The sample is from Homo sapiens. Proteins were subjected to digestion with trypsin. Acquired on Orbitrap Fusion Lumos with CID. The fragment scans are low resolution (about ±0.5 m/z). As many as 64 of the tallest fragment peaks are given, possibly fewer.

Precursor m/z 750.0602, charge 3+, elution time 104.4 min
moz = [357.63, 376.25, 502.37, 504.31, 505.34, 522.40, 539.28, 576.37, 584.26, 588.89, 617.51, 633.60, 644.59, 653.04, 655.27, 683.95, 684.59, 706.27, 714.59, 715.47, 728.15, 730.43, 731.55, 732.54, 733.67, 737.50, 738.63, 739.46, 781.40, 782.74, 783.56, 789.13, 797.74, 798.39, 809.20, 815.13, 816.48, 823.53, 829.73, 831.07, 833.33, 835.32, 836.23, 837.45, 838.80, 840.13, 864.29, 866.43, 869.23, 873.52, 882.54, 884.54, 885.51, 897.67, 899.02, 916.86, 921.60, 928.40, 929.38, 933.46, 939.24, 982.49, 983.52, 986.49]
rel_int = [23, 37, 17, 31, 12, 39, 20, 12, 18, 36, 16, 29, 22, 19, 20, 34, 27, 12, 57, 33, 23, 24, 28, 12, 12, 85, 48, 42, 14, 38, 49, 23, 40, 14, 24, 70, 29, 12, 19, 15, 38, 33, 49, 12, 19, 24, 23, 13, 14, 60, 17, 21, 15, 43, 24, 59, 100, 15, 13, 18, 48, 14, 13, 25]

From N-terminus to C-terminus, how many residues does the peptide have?
A total of 18 residues.

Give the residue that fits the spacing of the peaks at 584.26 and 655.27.
Between the peaks lies a gap of 71.01, matching alanine (A), for which the residue mass is 71.04.

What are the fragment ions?
376.25 y1; 504.31 y2; 505.34 y2 isotope; 584.26 b5; 617.51 y3; 633.60 y9²⁺; 655.27 b6; 683.95 y10²⁺; 714.59 y4; 715.47 y4 isotope; 797.74 y12²⁺; 816.48 b15²⁺; 829.73 y5; 833.33 y13²⁺; 882.54 b8

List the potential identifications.
1) VENLQAVQTDFSSDPLQK(+229.16) [confident]

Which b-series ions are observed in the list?
b5, b6, b8 and b15.

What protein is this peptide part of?
Guanine nucleotide-exchange factor SEC12 (PREB, Q9HCU5), residues 141 to 158.

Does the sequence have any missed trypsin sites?
None were missed.

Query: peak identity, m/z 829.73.
m/z 829.73, ion y5, the last 5 residues (DPLQK), charge 1+.